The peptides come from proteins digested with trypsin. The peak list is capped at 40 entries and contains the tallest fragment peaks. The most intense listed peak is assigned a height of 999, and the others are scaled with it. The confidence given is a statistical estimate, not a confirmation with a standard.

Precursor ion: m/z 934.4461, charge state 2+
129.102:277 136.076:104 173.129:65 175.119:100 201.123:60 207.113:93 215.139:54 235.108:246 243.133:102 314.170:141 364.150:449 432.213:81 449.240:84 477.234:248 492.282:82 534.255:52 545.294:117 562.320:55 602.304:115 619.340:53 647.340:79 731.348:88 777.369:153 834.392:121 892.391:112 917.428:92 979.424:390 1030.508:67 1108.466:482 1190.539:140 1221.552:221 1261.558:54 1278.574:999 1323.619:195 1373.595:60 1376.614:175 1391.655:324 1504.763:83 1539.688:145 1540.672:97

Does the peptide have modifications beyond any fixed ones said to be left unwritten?
Yes: carbamidomethylation on C6.

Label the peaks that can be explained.
mz,ion
175.119,y1
602.304,y6
731.348,y7
917.428,y8
1030.508,y9
1190.539,y10
1376.614,y11
1539.688,y12
834.392,y13^2
201.123,b2
492.282,b4
1323.619,b10
173.129,a2
136.076,imm. Y

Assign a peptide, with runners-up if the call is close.
SIKYWC(+57.02)LWEGAQNGR, probability 99%

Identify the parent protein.
Polymeric immunoglobulin receptor (PIGR, P01833, Homo sapiens), residues 380 to 394.

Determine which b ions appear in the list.
b2, b4 and b10.

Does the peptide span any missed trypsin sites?
1, located after K3.